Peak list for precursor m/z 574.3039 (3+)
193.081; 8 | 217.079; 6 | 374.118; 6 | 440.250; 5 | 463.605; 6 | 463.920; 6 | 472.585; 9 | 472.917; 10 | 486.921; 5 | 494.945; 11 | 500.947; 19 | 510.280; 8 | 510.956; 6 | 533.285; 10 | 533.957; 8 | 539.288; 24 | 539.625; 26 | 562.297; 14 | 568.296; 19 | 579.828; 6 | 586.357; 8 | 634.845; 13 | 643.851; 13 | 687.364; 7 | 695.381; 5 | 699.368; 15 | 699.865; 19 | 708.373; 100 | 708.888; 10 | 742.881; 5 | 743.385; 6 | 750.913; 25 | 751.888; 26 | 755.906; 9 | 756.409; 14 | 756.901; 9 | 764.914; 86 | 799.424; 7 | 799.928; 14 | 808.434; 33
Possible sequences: {"DTLKKLNKTDEEISS": "probable"}
Calculated mass: 1719.8891 Da
Cleavages seen: 6 of 14
Neutral mass: 1719.890 Da
Order not fixed by the main ion series: D1-T2, L3-K5, L6-E11
Assigned peaks:
y2+ +SS	193.081
b2+ +DT	217.079
b5+ +LKK	586.357
b11++	643.851
b12++ +E	708.373
b13++ +I	764.914
b14++ +S	808.434
y12-H2O++	687.364
b4-H2O+	440.250
b11-H2O++	634.845
b12-H2O++	699.368
b12-NH3++	699.865
b13-H2O++	755.906
b13-NH3++	756.409
b14-H2O++	799.424
precursor-H2O+++	568.296
DEE internal	374.118

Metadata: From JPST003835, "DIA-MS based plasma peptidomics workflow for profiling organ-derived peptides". This sample is of Mus musculus origin. Keep in mind that nobody digested this sample with a protease before measuring it. Note that the instrument was timsTOF HT.